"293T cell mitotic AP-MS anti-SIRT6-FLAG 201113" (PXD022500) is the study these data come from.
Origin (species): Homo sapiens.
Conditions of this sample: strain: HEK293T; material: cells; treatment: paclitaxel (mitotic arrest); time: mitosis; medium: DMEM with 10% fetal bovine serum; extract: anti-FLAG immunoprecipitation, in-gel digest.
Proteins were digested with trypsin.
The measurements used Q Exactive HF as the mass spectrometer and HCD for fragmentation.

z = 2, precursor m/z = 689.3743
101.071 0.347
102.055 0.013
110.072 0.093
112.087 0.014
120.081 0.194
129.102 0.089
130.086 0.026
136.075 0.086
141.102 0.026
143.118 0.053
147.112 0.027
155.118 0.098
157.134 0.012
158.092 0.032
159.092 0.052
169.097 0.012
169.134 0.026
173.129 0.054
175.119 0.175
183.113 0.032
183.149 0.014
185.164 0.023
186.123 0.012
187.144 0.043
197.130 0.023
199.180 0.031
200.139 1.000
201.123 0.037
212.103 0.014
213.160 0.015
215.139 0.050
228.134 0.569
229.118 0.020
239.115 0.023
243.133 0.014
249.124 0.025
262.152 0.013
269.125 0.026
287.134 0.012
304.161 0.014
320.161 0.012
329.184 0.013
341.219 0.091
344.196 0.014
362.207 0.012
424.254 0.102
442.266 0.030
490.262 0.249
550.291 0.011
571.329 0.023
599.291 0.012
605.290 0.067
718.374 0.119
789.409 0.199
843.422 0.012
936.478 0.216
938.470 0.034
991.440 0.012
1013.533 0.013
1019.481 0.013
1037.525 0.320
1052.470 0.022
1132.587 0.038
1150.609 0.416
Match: [Carbamidomethyl]-AVLTFALDSVER - 65%
Neutral mass: 1376.734 Da
Peak assignments:
101.071  a1
102.055  imm(E)
112.087  imm(R-NH3)
120.081  imm(F)
158.092  y1-NH3
175.119  y1
185.164  internal-VL-CO
187.144  internal-LT-CO
197.130  internal-LT-H2O
200.139  a2
201.123  internal-LD-CO
213.160  internal-VL
215.139  internal-LT
228.134  b2
229.118  internal-LD
249.124  internal-TF
287.134  y2-NH3
304.161  y2
320.161  internal-TFA
341.219  b3
344.196  internal-LTF-H2O
362.207  internal-LTF
424.254  b4-H2O
442.266  b4
490.262  y4
571.329  b5-H2O
605.290  y5
718.374  y6
789.409  y7
936.478  y8
1037.525  y9
1150.609  y10